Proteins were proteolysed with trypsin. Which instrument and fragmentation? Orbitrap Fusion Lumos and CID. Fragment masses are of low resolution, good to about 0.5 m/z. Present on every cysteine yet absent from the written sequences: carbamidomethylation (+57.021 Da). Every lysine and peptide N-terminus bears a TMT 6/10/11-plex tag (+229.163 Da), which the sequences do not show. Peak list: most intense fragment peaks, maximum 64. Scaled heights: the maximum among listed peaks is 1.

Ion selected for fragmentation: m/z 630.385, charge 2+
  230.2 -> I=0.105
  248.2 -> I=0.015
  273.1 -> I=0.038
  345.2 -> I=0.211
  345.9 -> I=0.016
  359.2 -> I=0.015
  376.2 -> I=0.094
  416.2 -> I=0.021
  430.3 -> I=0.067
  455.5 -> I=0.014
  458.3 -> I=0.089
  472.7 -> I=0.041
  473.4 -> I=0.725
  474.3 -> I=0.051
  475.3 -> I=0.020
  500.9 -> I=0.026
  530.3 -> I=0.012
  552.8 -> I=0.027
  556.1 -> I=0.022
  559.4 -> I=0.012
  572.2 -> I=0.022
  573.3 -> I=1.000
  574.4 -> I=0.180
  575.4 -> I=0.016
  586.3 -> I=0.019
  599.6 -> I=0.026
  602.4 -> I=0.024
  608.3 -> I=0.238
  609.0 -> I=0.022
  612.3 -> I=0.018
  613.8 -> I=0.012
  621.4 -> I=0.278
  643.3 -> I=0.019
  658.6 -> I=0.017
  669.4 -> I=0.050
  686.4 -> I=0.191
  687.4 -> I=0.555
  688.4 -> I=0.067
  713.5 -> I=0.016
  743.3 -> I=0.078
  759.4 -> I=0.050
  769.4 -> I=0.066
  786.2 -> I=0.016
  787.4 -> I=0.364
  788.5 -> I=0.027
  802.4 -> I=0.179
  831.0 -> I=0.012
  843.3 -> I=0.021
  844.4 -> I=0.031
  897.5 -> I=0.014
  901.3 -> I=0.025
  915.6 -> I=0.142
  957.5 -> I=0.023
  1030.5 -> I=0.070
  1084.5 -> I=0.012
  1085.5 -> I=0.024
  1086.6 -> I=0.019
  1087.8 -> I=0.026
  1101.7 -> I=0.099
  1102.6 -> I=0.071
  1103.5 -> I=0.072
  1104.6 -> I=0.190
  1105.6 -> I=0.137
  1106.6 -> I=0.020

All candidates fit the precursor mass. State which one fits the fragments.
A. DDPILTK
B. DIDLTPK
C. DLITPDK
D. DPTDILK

B, namely DIDLTPK. Series b and y, matched ions: 4 for A, 10 for B, 6 for C and 7 for D.

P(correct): 99%
Peak labels: {"b3+": 573.3, "y2+": 473.4, "y4+": 687.4, "b5+": 787.4, "precursor-H2O++": 621.4, "b1+": 345.2, "b4+": 686.4, "y5+": 802.4, "y6+": 915.6, "y1+": 376.2, "b2+": 458.3, "a2+": 430.3, "y4+ 13C": 688.4, "b5-H2O+": 769.4, "y2+ 13C": 474.3, "a5+": 759.4, "b5+ 13C": 788.5}